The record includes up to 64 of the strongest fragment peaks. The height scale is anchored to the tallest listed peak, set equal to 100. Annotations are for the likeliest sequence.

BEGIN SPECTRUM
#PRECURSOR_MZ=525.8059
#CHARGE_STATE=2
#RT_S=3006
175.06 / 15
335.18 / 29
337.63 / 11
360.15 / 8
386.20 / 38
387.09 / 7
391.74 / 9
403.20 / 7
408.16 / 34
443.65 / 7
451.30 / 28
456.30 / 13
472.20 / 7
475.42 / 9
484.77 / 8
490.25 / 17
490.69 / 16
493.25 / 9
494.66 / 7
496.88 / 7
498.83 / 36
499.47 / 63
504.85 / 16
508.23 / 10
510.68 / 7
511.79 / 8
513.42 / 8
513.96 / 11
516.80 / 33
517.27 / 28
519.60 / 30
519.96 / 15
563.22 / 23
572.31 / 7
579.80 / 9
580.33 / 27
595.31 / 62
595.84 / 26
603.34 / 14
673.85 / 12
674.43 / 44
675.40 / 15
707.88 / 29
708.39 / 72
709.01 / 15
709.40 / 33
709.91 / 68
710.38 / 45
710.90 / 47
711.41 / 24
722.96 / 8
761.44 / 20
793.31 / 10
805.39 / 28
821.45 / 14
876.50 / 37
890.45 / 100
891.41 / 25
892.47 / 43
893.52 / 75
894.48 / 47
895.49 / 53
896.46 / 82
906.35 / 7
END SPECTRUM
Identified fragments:
* 175.06 = y_1+
* 360.15 = y_3-NH3+
* 472.20 = b_2-H2O+
* 490.25 = b_2+
* 516.80 = parent-H2O++
* 603.34 = b_3+
* 674.43 = b_4+
* 805.39 = b_5+
* 876.50 = b_6+
Top candidate: [TMTpro]-ANLAMAR
P(correct): 0.90
Not ruled out: none close
Modifications: a TMTpro tag on the N-terminus | Elemental formula: C38[13C]7H80N12[15N]2O12S | Calculated mass: 1049.5976 Da | Matched intensity: 12% | Backbone bonds with an ion: 5 of 6

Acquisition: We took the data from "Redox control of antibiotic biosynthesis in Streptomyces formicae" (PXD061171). Species: Streptomyces formicae. The sample: material: whole-cell biomass; medium: SFM agar; time: 5 days growth. Digested with trypsin. The instrument in this experiment was Orbitrap Eclipse; ions were fragmented by CID. The fragment scans are low resolution (about ±0.5 m/z).